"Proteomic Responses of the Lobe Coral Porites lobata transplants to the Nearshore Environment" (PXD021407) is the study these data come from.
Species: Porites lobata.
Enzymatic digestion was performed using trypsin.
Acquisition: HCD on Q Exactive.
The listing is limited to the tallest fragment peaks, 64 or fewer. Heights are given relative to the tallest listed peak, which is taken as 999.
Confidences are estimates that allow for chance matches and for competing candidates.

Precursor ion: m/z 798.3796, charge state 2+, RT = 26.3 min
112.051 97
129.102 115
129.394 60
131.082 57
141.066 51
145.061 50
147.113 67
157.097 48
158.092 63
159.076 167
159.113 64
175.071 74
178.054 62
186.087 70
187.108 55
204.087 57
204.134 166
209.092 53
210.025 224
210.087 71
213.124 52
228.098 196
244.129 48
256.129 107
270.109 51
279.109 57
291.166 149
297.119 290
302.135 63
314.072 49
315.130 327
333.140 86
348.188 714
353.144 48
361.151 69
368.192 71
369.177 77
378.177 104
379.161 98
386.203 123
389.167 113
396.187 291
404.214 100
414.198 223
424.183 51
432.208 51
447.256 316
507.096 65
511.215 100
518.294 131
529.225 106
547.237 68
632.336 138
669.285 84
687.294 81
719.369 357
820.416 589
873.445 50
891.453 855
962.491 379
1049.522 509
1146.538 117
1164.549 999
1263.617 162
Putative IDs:
  GTSSVDSAATSNAVGSGK - almost certain
Modified residues: none; Formula: C62H106N20O29; Calculated monoisotopic mass: 1594.7435 Da; Cleavages seen: 15 of 17; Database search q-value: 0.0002; Source protein: PDZ domain-containing protein (PLOB_00017495, A0ABN8R9U7); Protein positions: 260-277; Protein's organism: Porites lobata; Observed mass: 1594.745 Da; Order not fixed by the main ion series: G1-T2
Fragment matches:
129.102,y1-H2O
131.082,a2
141.066,b2-H2O
145.061,GS internal
147.113,y1
157.097,VG internal
158.092,NA-CO internal
159.076,b2
175.071,SS internal
186.087,NA internal
187.108,y2-NH3
204.134,y2
228.098,b3-H2O
244.129,AAT internal
291.166,y3
302.135,SVD internal
315.130,b4-H2O
333.140,b4
348.188,y4
389.167,SSVD internal
404.214,a5
414.198,b5-H2O
432.208,b5
447.256,y5
518.294,y6
529.225,b6-H2O
547.237,b6
632.336,y7
687.294,b8-H2O
719.369,y8
820.416,y9
873.445,y10-H2O
891.453,y10
962.491,y11
1049.522,y12
1146.538,y13-H2O
1164.549,y13
1263.617,y14